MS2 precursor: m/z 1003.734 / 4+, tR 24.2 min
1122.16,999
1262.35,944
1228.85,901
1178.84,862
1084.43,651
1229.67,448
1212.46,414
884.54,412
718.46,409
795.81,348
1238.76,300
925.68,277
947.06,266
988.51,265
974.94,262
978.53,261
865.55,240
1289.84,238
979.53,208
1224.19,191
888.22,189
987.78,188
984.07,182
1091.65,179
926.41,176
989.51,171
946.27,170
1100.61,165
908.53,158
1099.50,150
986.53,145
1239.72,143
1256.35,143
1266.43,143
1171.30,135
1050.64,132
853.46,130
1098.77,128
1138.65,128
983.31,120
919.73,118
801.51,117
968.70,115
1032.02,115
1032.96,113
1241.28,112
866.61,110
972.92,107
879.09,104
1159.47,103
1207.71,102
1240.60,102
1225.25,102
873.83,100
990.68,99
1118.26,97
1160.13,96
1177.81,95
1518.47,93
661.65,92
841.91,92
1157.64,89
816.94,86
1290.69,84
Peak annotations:
m/z 718.46: y8
m/z 865.55: y9 +M[Oxidation]
m/z 978.53: y10 +I
m/z 1091.65: y11 +I
m/z 1238.76: y12 +F
m/z 795.81: y15++ +THI
m/z 1224.19: y23++
m/z 1228.85: y33+++
m/z 1212.46: b21++
m/z 866.61: y9 iso1
m/z 979.53: y10 iso1
m/z 1239.72: y12 iso1
Best match: TQVC[Trioxidation]GILREELFQGDAFHQSDTHIFIIM[Oxidation]GASGDLAK [very weak, 30%] or something unlisted [moderate, 70%]

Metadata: Organism: Homo sapiens. The digesting enzyme was trypsin. The peptide ions were fragmented by CID; the mass spectrometer was LTQ Orbitrap. Fragment m/z values are accurate only to about 0.5.